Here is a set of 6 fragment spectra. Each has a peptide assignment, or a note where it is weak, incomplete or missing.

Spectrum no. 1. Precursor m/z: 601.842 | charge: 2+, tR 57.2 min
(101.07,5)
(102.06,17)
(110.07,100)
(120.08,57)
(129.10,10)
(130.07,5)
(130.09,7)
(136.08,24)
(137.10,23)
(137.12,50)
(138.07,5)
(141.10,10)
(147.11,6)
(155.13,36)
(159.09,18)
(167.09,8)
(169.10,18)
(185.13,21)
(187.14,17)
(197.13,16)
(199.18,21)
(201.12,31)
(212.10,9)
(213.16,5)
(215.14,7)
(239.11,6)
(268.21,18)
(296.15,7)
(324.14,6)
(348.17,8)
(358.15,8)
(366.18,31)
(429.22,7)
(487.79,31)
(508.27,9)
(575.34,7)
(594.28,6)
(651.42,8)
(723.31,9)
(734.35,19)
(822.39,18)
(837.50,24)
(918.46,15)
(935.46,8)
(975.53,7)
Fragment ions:
155.13 y1 +K[Label:13C(6)15N(2)]
268.21 y2 +L
651.42 y6
837.50 y7 +W
487.79 y8++ +H
366.18 b3 +DLH
723.31 b6 +WGN
822.39 b7 +V
935.46 b8 +L
137.12 y1-H2O
348.17 b3-H2O
918.46 b8-NH3
201.12 a2
213.16 int VL
296.15 int HW-CO
324.14 int HW
110.07 immonium H
159.09 immonium W
Putative IDs: {"DLHWGNVLLK[Label:13C(6)15N(2)]": "very strong, 99%"}
Molecular formula: C50[13C]6H87N13[15N]2O14 | Theoretical neutral mass: 1201.6699 Da | Explained intensity: 54% | Protein match: Serine/threonine-protein kinase haspin (HASPIN, Q8TF76) | Residues: 649-658

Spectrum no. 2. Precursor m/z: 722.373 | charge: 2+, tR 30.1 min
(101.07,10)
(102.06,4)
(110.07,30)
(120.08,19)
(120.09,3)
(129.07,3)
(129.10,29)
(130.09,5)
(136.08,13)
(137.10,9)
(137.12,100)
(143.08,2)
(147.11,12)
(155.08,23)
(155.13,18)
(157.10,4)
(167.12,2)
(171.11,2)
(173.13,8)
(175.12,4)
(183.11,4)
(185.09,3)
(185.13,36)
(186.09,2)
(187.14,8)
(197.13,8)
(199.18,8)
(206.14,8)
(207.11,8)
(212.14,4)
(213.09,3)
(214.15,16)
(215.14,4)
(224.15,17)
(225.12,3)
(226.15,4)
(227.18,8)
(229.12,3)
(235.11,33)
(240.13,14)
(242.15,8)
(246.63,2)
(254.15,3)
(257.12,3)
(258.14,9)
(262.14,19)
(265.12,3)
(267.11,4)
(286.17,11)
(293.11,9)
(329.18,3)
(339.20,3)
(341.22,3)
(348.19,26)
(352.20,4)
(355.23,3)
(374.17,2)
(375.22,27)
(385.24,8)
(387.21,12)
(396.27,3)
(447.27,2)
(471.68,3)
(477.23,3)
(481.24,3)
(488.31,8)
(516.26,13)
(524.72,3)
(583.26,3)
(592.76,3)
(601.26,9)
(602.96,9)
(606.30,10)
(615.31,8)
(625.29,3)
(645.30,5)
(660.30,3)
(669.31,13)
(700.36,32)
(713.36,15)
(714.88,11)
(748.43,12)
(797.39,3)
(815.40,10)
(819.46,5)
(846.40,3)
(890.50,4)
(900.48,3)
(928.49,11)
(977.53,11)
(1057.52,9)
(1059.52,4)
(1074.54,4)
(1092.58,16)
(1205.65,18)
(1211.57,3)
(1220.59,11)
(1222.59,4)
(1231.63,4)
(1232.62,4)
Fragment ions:
155.13 y1 +K[Label:13C(6)15N(2)]
286.17 y2 +M
645.30 y5 +ETE
815.40 y7 +AV
1057.52 y9 +EI
1220.59 y10 +Y
224.15 b2 +SK[Label:13C(6)15N(2)]
387.21 b3 +Y
516.26 b4 +E
700.36 b6 +IA
928.49 b8 +VE
137.12 y1-H2O
797.39 y7-H2O
206.14 b2-H2O
713.36 precursor-H2O++
102.06 immonium E
136.08 immonium Y
Putative IDs: {"SK[Label:13C(6)15N(2)]YEIAVETEMK[Label:13C(6)15N(2)]": "very strong, 99%"}
Molecular formula: C50[13C]12H102N10[15N]4O22S | Theoretical neutral mass: 1442.7298 Da | Explained intensity: 30% | Protein match: Replication factor C subunit 1 (RFC1, P35251) | Residues: 487-498

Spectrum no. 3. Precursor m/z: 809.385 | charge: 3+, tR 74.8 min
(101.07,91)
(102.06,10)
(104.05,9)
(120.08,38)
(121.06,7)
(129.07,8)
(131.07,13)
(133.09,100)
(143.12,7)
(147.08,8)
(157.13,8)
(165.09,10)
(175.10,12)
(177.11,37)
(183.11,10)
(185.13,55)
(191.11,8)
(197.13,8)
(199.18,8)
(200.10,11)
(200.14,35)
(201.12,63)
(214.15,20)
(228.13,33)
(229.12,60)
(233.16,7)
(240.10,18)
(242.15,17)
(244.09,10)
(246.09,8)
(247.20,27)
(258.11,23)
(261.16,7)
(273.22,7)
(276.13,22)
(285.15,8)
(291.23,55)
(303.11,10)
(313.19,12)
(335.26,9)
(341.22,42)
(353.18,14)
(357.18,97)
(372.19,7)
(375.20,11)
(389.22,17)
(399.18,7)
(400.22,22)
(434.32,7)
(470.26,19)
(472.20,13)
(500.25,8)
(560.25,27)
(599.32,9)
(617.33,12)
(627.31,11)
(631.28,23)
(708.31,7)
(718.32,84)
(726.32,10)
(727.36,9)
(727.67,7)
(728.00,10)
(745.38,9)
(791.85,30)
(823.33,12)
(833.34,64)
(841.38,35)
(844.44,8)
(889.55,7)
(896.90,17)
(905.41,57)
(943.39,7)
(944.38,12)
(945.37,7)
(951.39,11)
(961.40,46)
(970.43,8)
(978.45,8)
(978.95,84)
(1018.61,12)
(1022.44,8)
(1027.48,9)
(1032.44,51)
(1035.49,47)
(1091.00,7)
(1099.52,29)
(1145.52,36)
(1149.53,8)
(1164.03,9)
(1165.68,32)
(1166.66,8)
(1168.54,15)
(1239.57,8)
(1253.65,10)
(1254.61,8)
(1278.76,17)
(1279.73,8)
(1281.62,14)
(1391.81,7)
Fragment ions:
708.31 y6
823.33 y7 +D
951.39 y8 +Q
1022.44 y9 +A
791.85 y14++
841.38 y15++ +V
905.41 y16++ +Q
978.95 y17++ +F
1035.49 y18++ +L
1099.52 y19++ +Q
1164.03 y20++ +E
229.12 b2 +VE
357.18 b3 +Q
470.26 b4 +L
617.33 b5 +F
745.38 b6 +Q
844.44 b7 +V
896.90 y16-NH3++
970.43 y17-NH3++
1091.00 y19-NH3++
599.32 b5-H2O
201.12 a2
285.15 int NGI
313.19 int LAQ
375.20 int FQV
389.22 int QLF
101.07 immonium Q
102.06 immonium E
104.05 immonium M
120.08 immonium F
Putative IDs: {"VEQLFQVM[Dioxidation]NGILAQDSAC[Carbamidomethyl]SQR": "strong, 90%"}
Molecular formula: C100H164N30O36S2 | Theoretical neutral mass: 2425.1366 Da | Explained intensity: 39% | Protein match: DNA-dependent protein kinase catalytic subunit (PRKDC, P78527) | Residues: 3764-3784

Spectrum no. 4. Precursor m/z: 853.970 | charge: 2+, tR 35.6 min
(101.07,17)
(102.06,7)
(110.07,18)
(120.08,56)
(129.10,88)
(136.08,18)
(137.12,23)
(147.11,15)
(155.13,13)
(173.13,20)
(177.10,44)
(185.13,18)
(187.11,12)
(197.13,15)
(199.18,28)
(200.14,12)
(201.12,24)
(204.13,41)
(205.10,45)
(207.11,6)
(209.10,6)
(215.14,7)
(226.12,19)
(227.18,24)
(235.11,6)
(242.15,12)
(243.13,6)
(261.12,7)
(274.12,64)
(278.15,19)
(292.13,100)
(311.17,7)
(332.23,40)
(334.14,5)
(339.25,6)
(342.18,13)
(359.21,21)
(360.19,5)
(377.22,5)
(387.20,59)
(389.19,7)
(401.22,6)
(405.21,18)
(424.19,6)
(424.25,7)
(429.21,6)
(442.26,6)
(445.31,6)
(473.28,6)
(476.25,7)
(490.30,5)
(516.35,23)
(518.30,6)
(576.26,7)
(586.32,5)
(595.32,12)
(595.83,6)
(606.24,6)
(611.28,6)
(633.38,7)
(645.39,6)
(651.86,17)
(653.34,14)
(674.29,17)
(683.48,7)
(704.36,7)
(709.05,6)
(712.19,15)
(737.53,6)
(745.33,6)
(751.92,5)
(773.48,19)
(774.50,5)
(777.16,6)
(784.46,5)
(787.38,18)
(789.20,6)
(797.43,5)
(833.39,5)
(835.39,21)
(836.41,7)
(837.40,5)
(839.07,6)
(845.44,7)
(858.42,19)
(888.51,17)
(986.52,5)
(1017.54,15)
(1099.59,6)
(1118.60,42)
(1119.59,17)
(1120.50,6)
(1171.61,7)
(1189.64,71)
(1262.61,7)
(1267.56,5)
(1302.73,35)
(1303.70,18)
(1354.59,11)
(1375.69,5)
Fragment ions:
147.11 y1 +K
332.23 y2 +K[Carbamidomethyl]
445.31 y3 +L
516.35 y4 +A
645.39 y5 +E
773.48 y6 +K
888.51 y7 +D
1017.54 y8 +E
1118.60 y9 +T
1189.64 y10 +A
595.32 y10++
1302.73 y11 +L
651.86 y11++
751.92 y13++ +SL
205.10 b2 +GF
292.13 b3 +S
405.21 b4 +L
518.30 b5 +L
1262.61 b12
1375.69 b13 +L
129.10 y1-H2O
1171.61 y10-H2O
586.32 y10-H2O++
274.12 b3-H2O
387.20 b4-H2O
177.10 a2
377.22 a4
490.30 a5
845.44 precursor-NH3++
173.13 int SL-CO
185.13 int LA
199.18 int LL-CO
201.12 int SL
207.11 int FS-CO
227.18 int LL
235.11 int FS
442.26 int KEAL
102.06 immonium E
120.08 immonium F
Putative IDs: {"GFSLLATEDKEALK[Carbamidomethyl]K": "moderate, 70%", "anything else": "very weak, 30%"}

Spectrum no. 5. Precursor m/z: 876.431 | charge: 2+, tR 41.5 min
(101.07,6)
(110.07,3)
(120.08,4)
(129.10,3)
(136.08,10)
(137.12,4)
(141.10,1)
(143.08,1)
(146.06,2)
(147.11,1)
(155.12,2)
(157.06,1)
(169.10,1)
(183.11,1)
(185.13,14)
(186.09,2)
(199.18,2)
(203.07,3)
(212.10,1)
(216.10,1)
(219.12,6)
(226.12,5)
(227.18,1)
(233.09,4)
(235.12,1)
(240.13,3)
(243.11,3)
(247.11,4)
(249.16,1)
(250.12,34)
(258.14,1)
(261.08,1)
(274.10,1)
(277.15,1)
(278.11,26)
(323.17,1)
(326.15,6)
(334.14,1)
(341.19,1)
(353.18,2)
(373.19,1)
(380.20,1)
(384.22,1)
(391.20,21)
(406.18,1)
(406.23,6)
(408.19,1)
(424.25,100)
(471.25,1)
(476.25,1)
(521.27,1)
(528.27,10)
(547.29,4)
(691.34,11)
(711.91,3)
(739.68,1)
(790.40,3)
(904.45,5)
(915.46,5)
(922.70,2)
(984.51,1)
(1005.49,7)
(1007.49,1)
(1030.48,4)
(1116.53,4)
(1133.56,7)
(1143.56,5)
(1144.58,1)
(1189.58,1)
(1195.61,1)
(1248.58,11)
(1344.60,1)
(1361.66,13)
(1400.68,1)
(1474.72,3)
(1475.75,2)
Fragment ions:
185.13 y1 +R[Label:13C(6)15N(4)]
384.22 y3 +AQ
471.25 y4 +S
528.27 y5 +G
691.34 y6 +Y
790.40 y7 +V
904.45 y8 +N
1005.49 y9 +T
1133.56 y10 +Q
1248.58 y11 +D
1361.66 y12 +L
278.11 b2 +NY
391.20 b3 +I
1116.53 y10-NH3
261.08 b2-NH3
373.19 b3-H2O
250.12 a2
199.18 int IL-CO
216.10 int TN
227.18 int IL
249.16 int YI-CO
277.15 int YI
101.07 immonium Q
136.08 immonium Y
Putative IDs: {"NYILDQTNVYGSAQR[Label:13C(6)15N(4)]": "very strong, 99%"}
Molecular formula: C69[13C]6H116N18[15N]4O26 | Theoretical neutral mass: 1750.8514 Da | Explained intensity: 47% | Protein match: Heterogeneous nuclear ribonucleoprotein U-like protein 1 (HNRNPUL1, Q9BUJ2) | Residues: 501-515

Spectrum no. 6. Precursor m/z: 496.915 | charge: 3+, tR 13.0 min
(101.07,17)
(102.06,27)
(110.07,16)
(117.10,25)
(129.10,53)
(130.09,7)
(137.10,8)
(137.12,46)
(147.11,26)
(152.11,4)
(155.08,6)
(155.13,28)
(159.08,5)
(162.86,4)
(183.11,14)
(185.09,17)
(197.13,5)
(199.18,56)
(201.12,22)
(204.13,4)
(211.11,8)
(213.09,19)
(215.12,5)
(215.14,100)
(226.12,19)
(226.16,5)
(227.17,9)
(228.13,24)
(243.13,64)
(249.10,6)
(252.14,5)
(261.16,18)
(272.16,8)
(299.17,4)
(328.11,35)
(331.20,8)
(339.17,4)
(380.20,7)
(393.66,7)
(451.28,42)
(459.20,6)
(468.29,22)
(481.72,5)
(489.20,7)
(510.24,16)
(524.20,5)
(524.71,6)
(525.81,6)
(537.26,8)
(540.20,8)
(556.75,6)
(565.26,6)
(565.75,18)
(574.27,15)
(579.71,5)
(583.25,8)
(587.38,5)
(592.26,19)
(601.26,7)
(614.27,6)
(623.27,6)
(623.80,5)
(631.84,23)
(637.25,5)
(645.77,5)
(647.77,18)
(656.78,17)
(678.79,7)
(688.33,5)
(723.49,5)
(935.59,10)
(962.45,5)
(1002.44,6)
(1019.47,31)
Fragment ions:
147.11 y1 +K
261.16 y2 +N
1019.47 y8
510.24 y8++
574.27 y9++ +Q
623.80 y10++ +V
688.33 y11++ +E
243.13 b2 +LE
129.10 y1-H2O
130.09 y1-NH3
1002.44 y8-NH3
565.26 y9-H2O++
565.75 y9-NH3++
215.14 a2
299.17 int VQA
101.07 immonium Q
102.06 immonium E
Putative IDs: {"LEVQATD[Carbamidomethyl]REENK": "very weak, 25%", "LEVQATDREE[Carbamidomethyl]NK": "very weak, 20%", "LEVQATDRE[Carbamidomethyl]ENK": "very weak, 20%", "anything else": "very weak, 35%"}
The fragments leave the site open.

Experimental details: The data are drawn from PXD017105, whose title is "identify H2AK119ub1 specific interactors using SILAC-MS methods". The analysed material came from Homo sapiens. Digested with trypsin. Run on Q Exactive, fragmented with HCD.